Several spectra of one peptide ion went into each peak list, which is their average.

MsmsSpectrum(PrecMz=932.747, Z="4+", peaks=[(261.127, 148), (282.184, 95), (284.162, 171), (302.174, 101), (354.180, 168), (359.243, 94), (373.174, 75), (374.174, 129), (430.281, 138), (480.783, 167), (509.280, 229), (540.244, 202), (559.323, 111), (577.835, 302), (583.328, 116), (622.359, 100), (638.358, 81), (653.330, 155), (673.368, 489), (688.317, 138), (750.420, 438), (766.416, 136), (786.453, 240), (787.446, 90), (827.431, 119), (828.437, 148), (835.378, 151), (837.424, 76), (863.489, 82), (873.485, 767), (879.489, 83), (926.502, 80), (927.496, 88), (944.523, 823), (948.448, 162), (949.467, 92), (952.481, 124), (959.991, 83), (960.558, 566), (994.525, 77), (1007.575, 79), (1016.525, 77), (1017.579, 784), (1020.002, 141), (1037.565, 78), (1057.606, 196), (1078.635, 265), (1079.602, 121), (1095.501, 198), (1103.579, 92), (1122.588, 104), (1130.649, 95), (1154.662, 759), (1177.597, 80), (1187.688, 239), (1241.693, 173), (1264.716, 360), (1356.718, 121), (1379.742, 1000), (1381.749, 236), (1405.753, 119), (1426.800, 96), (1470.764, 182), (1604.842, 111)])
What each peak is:
359.243 y3 +ALR
430.281 y4 +A
559.323 y5 +E
673.368 y6 +N
786.453 y7 +L
873.485 y8 +S
944.523 y9 +A
1057.606 y10 +I
1154.662 y11 +P
577.835 y11^2+
1241.693 y12 +S
1356.718 y13 +D
1470.764 y14 +N
302.174 b3 +STL
1078.635 b10
1264.716 b11 +W
1379.742 b12 +D
1604.842 b14 +PQ
959.991 b17^2+ +QGE
927.496 y9-NH3
284.162 b3-H2O
282.184 internal PIA
354.180 internal PQQ
540.244 internal PQQGE
653.330 internal PQQGEI
787.446 y7 M+1
Proposed peptides: {"STLLQLLTHAWDPQQGEILLNDSPIASLNEAALR": "99%"}
Mods: none; Calculated mass: 3726.9581 Da; Share of listed intensity explained: 55%; Cleavages seen: 18 of 33

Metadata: The analysed material came from Escherichia coli. The spectra were recorded with HCD fragmentation.